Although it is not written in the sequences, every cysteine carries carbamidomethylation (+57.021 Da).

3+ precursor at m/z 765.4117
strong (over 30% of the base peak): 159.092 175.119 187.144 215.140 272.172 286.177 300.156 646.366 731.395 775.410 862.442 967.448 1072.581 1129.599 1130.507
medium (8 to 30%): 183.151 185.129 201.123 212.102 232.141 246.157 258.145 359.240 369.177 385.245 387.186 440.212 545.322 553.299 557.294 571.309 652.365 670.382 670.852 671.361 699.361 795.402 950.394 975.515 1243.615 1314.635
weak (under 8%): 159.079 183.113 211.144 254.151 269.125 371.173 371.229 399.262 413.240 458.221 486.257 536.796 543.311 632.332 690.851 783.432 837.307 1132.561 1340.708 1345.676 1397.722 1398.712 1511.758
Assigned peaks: 159.092 is imm W; 175.119 is y1; 183.113 is internal-LS-H2O; 183.151 is internal-PL-CO; 185.129 is b2; 201.123 is internal-LS; 211.144 is internal-PL; 212.102 is internal-PN; 246.157 is y2; 258.145 is internal-SAV; 269.125 is internal-NGP; 300.156 is b3; 359.240 is y3; 371.229 is internal-LSAV; 385.245 is a4; 387.186 is internal-ADLS; 413.240 is b4; 536.796 is y9(2+); 543.311 is a6; 545.322 is y4; 553.299 is b6-H2O; 571.309 is b6; 646.366 is y5; 652.365 is b7-H2O; 670.382 is b7; 670.852 is y12(2+); 690.851 is y13-NH3(2+); 699.361 is y13(2+); 775.410 is y6; 862.442 is y7; 1072.581 is y9; 1129.599 is y10; 1340.708 is y12; 1397.722 is y13; 1511.758 is y14
Top hit: LADLSAVLNGPNGPLSETWIAR
Certainty: 0.99
PTMs: none | Chemical formula: C102H164N28O32 | Calculated monoisotopic mass: 2293.2066 Da | Intensity explained: 56% | Cleavages seen: 17 of 21 | Protein: Glucans biosynthesis protein G (Pden_1314, A1B1M5) | Location: 507-528 | Observed mass: 2293.213 Da | Order taken from the database: L1-A2, S5-A6, P11-N12, P14-L15

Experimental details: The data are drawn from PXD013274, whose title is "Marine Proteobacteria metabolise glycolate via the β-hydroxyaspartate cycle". Organism of origin: Paracoccus denitrificans PD1222. Sample details: strain: PD1222; material: cells; time: mid-exponential phase; extract: SDS lysate, tryptic peptides (SP3). The peptides come from proteins digested with trypsin. MS/MS acquired on Q Exactive.